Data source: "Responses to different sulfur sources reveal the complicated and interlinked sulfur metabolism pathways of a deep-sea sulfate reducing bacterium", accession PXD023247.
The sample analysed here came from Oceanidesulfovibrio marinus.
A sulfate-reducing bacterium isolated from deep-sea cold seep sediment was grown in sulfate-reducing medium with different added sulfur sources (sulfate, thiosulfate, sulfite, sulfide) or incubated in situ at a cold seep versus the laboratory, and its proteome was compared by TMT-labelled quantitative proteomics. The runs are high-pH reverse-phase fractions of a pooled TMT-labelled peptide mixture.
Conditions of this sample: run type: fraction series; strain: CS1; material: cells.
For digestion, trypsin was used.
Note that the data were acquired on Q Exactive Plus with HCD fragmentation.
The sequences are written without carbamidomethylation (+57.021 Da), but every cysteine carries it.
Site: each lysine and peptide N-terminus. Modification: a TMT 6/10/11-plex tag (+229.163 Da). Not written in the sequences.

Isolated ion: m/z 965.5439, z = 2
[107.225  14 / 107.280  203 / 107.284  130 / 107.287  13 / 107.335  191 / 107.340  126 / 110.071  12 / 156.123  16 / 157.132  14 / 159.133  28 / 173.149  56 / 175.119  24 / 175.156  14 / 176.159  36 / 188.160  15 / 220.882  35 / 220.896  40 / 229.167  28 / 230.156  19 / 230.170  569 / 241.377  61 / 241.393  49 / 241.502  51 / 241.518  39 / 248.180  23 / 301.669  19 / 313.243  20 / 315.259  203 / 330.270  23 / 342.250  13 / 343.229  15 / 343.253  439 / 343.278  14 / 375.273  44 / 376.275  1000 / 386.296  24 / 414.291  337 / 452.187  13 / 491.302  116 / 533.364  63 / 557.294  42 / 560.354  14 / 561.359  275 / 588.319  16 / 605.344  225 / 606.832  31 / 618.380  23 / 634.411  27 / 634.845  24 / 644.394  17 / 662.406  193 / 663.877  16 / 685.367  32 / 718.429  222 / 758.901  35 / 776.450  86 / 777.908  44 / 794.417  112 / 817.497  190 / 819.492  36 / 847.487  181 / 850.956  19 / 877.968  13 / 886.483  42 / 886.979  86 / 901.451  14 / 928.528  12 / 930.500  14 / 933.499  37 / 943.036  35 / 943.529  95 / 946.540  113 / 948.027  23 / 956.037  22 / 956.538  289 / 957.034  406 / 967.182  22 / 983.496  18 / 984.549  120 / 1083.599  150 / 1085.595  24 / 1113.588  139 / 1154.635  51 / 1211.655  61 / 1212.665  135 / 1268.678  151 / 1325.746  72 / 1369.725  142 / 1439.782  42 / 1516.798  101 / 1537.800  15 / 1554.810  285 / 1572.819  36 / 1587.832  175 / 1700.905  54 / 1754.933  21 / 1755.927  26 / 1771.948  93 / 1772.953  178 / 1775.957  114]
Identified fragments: y1 = 376.275 | tag ion = 230.170 | b1 = 343.253 | precursor-NH3++ = 957.034 | b2 = 414.291 | precursor-H2O++ = 956.538 | b13 = 1554.810 | b3 = 561.359 | y3 = 605.344 | y4 = 718.429 | a1 = 315.259 | b4 = 662.406 | y5 = 817.497 | b7 = 847.487 | y13 = 1587.832 | y10 = 1268.678 | y7 = 1083.599 | y11 = 1369.725 | b9 = 1113.588 | b10 = 1212.665 | b8 = 984.549 | y2 = 491.302 | y6 = 946.540 | y13++ = 794.417 | y12 = 1516.798 | b6 = 776.450 | b11 = 1325.746 | a3 = 533.364 | y9 = 1211.655 | y8 = 1154.635 | b13++ = 777.908 | b9++ = 557.294 | b12 = 1439.782 | a7 = 819.492 | y12++ = 758.901 | y11++ = 685.367 | b10++ = 606.832 | a4 = 634.411 | a9 = 1085.595 | a2 = 386.296 | y10++ = 634.845 | b4-H2O = 644.394 | y3-NH3 = 588.319 | immonium H = 110.071 | y6-H2O = 928.528
What it could be:
1. IAFTGGAHEVLNDK (99%)
Modifications: only the fixed ones | Mass error: +0.4 ppm | Bonds covered: 13 of 13 | Protein: Large ribosomal subunit protein uL10 (rplJ, A0ABX6NLF8) | Species: Oceanidesulfovibrio marinus